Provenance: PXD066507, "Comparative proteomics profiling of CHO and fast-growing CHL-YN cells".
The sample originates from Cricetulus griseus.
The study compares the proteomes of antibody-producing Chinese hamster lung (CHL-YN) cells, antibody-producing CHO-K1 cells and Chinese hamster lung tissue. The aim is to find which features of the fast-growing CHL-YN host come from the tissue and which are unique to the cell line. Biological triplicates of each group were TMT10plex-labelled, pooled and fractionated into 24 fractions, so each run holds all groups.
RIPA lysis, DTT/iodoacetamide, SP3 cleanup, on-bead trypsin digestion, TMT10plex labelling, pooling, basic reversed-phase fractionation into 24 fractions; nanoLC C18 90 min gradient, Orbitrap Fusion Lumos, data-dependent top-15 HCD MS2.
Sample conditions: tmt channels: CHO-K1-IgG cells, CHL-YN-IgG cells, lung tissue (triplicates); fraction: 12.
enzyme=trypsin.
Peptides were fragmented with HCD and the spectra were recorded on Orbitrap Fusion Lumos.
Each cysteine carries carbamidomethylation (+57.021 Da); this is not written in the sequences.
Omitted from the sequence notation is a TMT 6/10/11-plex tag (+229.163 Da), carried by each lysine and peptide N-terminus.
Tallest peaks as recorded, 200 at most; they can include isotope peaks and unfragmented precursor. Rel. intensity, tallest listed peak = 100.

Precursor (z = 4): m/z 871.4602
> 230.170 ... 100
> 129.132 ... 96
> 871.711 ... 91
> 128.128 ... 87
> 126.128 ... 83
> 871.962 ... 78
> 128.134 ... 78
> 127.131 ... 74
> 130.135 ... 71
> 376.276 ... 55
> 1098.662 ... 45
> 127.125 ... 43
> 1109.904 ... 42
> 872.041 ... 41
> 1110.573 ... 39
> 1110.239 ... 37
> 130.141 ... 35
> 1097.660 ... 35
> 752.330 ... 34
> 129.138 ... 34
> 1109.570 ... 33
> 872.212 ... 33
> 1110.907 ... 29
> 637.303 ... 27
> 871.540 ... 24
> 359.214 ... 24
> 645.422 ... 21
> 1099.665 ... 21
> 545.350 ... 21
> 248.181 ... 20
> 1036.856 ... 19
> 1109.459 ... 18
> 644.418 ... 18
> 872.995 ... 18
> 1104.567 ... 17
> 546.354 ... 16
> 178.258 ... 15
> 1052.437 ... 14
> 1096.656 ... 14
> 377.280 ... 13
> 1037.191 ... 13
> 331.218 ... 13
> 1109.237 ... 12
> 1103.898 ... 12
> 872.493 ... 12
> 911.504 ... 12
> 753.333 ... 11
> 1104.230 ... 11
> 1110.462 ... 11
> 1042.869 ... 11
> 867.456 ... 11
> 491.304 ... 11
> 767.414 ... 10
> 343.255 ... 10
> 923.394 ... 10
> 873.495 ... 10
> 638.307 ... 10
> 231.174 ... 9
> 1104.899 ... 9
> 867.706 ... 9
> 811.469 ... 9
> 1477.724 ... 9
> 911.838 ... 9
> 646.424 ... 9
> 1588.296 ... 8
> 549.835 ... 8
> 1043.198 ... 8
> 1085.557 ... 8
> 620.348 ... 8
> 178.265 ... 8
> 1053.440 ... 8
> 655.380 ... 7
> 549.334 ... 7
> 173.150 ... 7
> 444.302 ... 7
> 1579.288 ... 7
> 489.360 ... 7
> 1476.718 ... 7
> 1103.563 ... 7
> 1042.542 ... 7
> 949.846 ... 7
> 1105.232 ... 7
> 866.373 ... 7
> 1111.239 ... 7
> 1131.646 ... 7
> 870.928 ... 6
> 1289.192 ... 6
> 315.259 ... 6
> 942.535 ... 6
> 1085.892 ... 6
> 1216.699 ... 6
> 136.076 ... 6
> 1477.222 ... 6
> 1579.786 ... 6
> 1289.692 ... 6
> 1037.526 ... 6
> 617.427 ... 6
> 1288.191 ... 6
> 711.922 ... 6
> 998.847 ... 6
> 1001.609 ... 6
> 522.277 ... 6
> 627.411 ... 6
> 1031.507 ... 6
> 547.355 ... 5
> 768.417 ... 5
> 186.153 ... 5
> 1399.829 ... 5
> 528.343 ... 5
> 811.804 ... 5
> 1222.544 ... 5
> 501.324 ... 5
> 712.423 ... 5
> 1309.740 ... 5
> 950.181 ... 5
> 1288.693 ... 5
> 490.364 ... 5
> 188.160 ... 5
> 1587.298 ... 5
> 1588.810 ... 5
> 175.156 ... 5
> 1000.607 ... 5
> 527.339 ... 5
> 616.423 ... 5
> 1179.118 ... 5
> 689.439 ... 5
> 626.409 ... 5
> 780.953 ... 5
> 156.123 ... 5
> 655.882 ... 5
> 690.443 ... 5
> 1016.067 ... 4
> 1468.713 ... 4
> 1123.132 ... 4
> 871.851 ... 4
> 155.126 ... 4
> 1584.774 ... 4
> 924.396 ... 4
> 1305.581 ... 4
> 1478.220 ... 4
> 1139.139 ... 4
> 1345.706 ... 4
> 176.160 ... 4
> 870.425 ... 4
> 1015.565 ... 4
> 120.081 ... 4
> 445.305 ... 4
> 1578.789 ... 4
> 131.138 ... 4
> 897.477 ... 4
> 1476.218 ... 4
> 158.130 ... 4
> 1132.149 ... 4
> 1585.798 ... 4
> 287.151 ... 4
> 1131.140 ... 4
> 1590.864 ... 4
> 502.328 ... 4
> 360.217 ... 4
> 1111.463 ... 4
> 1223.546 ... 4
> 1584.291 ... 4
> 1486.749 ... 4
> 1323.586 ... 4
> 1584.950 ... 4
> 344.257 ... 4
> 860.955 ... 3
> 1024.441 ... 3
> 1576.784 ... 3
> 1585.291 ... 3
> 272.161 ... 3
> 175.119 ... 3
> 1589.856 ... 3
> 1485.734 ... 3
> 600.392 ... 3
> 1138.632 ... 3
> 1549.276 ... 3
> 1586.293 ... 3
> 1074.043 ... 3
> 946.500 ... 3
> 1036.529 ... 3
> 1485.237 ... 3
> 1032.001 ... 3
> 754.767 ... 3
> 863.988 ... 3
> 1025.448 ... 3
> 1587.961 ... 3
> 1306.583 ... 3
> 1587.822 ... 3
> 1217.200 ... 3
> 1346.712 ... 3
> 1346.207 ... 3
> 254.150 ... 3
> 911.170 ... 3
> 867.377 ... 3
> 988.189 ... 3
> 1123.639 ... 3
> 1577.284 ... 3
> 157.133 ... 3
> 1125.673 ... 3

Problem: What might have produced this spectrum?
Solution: EYDDNGEGITLFRPSHLANKFEDK
Confidence: 0.99

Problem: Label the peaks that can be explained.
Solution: 120.081 (immonium F) | 126.128 (tag reporter) | 127.125 (tag reporter) | 127.131 (tag reporter) | 128.128 (tag reporter) | 128.134 (tag reporter) | 129.132 (tag reporter) | 129.138 (tag reporter) | 130.135 (tag reporter) | 130.141 (tag reporter) | 131.138 (tag reporter) | 136.076 (immonium Y) | 230.170 (whole tag) | 231.174 (whole tag 13C) | 254.150 (internal GIT-H2O) | 272.161 (internal GIT) | 331.218 (a1) | 359.214 (b1) | 360.217 (b1 13C) | 376.276 (y1) | 377.280 (y1 13C) | 491.304 (y2) | 522.277 (b2) | 620.348 (y3) | 637.303 (b3) | 638.307 (b3 13C) | 655.380 (y7++) | 655.882 (y7++ 13C) | 711.922 (y8++) | 712.423 (y8++ 13C) | 752.330 (b4) | 753.333 (b4 13C) | 767.414 (y4) | 768.417 (y4 13C) | 863.988 (y11-NH3++) | 866.373 (b5) | 867.377 (b5 13C) | 911.170 (y20+++) | 923.394 (b6) | 924.396 (b6 13C) | 1015.565 (y13-NH3++) | 1016.067 (y13-NH3++ 13C) | 1024.441 (a7) | 1025.448 (a7 13C) | 1036.529 (b23+++) | 1052.437 (b7) | 1053.440 (b7 13C) | 1109.459 (b8) | 1131.140 (y15++) | 1131.646 (y15++ 13C) | 1132.149 (y15++ 13C2) | 1222.544 (b9) | 1223.546 (b9 13C) | 1305.581 (b10-H2O) | 1306.583 (b10-H2O 13C) | 1323.586 (b10)
Probably co-isolated: LTTVPPNVAELK [z=2] - 444.302 (b2) | 489.360 (y2) | 545.350 (b3) | 644.418 (b4) | 689.439 (y4) | 1096.656 (y8)